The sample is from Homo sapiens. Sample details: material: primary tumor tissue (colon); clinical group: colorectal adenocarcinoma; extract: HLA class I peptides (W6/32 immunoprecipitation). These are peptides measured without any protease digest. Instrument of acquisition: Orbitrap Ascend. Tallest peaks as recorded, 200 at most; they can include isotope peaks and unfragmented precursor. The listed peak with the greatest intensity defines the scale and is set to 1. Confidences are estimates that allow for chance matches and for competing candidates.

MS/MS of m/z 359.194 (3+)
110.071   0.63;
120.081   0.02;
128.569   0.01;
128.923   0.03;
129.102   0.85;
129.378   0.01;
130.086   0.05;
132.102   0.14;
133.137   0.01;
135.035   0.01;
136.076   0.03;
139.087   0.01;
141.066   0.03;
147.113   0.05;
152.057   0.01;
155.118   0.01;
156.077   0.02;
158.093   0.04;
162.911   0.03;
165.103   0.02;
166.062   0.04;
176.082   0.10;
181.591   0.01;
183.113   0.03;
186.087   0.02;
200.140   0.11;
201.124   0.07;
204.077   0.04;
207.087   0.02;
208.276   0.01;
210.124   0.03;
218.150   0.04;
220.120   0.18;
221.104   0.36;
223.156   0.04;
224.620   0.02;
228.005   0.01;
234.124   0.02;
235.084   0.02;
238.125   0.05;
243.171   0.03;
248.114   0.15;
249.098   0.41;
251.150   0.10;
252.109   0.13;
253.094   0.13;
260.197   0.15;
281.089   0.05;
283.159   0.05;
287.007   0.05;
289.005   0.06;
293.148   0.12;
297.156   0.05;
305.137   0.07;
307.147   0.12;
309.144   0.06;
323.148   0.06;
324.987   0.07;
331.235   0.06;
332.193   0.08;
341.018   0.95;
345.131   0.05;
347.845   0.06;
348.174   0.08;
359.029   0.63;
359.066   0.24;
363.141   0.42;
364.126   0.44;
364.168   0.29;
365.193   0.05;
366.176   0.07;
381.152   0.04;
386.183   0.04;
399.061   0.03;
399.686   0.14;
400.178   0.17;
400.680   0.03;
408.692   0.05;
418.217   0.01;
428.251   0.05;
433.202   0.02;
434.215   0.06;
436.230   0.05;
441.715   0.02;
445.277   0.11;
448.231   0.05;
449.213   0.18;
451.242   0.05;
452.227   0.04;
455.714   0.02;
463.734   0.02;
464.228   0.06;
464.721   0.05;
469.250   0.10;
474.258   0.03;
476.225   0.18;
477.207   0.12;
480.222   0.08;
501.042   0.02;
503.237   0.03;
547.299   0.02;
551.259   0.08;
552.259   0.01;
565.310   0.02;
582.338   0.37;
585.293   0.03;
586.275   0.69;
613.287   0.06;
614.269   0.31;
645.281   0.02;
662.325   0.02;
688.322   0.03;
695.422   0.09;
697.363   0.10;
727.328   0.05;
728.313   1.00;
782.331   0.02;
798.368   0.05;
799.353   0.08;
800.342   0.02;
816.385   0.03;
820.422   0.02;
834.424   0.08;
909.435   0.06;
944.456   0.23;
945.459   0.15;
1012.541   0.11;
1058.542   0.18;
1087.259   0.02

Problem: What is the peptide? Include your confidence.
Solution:
* QHDIHNAKL - 99%

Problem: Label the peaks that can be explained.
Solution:
ion	m/z
immonium H	110.071
y1	132.102
NA-CO internal	158.093
NA internal	186.087
AK internal	200.140
IH-CO internal	223.156
y2-NH3	243.171
b2-H2O	248.114
b2-NH3	249.098
IH internal	251.150
HN internal	252.109
HD internal	253.094
y2	260.197
y5-NH3++	283.159
b5-H2O++	307.147
HNA internal	323.148
y3	331.235
b3-H2O	363.141
b3-NH3	364.126
b6-H2O++	364.168
IHN internal	365.193
HDI internal	366.176
b3	381.152
b7-H2O++	399.686
b7-NH3++	400.178
b7-NH3++ isotope	400.680
b7++	408.692
y4-NH3	428.251
IHNA internal	436.230
y4	445.277
HNAK internal	451.242
b8-H2O++	463.734
b8-NH3++	464.228
y8++	474.258
b4-H2O	476.225
b4-NH3	477.207
DIHN internal	480.222
HDIH internal	503.237
y5-NH3	565.310
y5	582.338
b5-H2O	613.287
b5-NH3	614.269
y6	695.422
b6-H2O	727.328
b6-NH3	728.313
b7-H2O	798.368
b7-NH3	799.353